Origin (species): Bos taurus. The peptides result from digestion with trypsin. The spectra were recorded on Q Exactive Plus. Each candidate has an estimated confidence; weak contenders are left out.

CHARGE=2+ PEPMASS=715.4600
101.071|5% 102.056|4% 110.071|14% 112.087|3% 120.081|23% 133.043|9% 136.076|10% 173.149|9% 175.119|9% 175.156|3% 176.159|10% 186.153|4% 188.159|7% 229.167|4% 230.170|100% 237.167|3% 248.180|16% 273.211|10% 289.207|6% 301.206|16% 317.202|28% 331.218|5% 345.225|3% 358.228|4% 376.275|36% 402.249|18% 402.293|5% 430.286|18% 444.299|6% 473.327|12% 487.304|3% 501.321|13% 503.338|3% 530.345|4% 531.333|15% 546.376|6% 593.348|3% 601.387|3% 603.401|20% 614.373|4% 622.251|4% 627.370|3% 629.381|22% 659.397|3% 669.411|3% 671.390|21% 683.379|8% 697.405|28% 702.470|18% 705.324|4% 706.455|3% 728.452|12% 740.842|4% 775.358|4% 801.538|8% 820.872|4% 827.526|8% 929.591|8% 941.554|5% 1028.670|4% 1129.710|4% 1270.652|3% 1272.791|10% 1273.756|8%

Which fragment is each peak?
376.275,y1
546.376,y3
603.401,y4
702.470,y5
801.538,y6
929.591,y7
1028.670,y8
1129.710,y9
301.206,b1
402.249,b2
501.321,b3
629.381,b4
728.452,b5
941.554,b8
273.211,a1
473.327,a3
601.387,a4
706.455,precursor-H2O++
101.071,imm. Q
230.170,intact tag

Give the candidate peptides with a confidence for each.
(tmt)-ATVQVVGGLK(tmt)
Probability: 0.99

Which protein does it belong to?
Kininogen-2 (KNG2, P01045), residues 304 to 313.

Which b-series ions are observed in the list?
b1, b2, b3, b4, b5 and b8.

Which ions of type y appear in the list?
y1, y3, y4, y5, y6, y7, y8 and y9.

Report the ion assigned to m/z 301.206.
m/z 301.206, ion b1, the first residue (A), charge 1+.